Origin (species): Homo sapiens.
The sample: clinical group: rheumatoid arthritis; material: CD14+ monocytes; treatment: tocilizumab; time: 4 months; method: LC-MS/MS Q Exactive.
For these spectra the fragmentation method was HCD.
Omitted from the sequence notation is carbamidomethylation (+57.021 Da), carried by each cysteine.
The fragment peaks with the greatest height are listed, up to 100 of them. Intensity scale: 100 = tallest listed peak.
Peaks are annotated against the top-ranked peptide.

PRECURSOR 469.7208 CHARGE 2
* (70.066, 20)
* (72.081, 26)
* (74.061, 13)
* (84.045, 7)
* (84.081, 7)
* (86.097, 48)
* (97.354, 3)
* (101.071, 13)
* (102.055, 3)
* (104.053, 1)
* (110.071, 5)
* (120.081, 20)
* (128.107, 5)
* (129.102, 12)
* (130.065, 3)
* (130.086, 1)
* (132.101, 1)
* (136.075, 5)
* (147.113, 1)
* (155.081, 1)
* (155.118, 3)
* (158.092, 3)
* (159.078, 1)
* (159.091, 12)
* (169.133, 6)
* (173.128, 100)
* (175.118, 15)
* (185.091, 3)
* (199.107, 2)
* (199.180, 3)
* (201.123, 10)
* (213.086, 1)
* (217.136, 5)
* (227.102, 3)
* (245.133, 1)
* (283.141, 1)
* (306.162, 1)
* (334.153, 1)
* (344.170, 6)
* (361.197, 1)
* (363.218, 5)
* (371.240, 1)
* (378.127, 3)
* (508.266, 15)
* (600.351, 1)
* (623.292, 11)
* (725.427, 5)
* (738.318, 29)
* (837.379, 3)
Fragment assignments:
y1	175.118
y2	361.197
y3	508.266
y4	623.292
y5	738.318
y6	837.379
b2	201.123
y1-17	158.092
y2-17	344.170
a1	74.061
a2	173.128
internal FW-28	306.162
internal FW	334.153
internal N(+0.98)DF	378.127
imm. V	72.081
imm. F	120.081
imm. W	159.091
Possible peptides:
#1 TVN(+0.98)DFWR	almost certain, 99%
Elemental formula: C43H59N11O13 | Precursor error: -2.5 ppm | Matched intensity: 60% | Order not shown by the fragments: none